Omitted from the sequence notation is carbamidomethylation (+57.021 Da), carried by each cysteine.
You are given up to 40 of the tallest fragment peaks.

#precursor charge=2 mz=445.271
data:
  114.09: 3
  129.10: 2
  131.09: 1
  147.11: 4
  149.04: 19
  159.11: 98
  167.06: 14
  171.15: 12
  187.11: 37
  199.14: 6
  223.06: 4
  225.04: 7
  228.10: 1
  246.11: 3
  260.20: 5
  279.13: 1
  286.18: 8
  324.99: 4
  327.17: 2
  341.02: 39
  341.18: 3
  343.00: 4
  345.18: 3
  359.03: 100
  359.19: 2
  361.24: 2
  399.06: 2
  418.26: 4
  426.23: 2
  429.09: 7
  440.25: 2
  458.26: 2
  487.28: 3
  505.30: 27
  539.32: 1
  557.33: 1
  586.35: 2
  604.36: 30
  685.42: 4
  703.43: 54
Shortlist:
1. SVVVSGTLK: firm
Formula: C39H72N10O13 | Calculated mass: 888.5280 Da | Explained intensity: 59% | Bonds covered: 7 of 8 | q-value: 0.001 | Neutral mass: 888.527 Da | Residues the ladder does not order: S1-V2
Annotated peaks: y1+ 147.11 | y2+ 260.20 | y3+ 361.24 | y4+ 418.26 | y5+ 505.30 | y6+ 604.36 | y7+ 703.43 | b2+ 187.11 | b3+ 286.18 | y1-H2O+ 129.10 | y5-H2O+ 487.28 | y6-H2O+ 586.35 | y7-H2O+ 685.42 | a2+ 159.11 | internal VV-CO 171.15 | internal VV 199.14 | internal SGT-H2O 228.10 | internal SGT 246.11 | internal VSGT 345.18 | internal SGTL 359.19

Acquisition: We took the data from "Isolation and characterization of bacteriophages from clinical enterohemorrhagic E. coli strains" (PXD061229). Sample details: organism: Escherichia phage; strain: phi315; material: CsCl-purified phage particles; shiga toxin gene: absent. The protease used was trypsin. Spectra were recorded on Orbitrap Fusion Lumos using HCD fragmentation.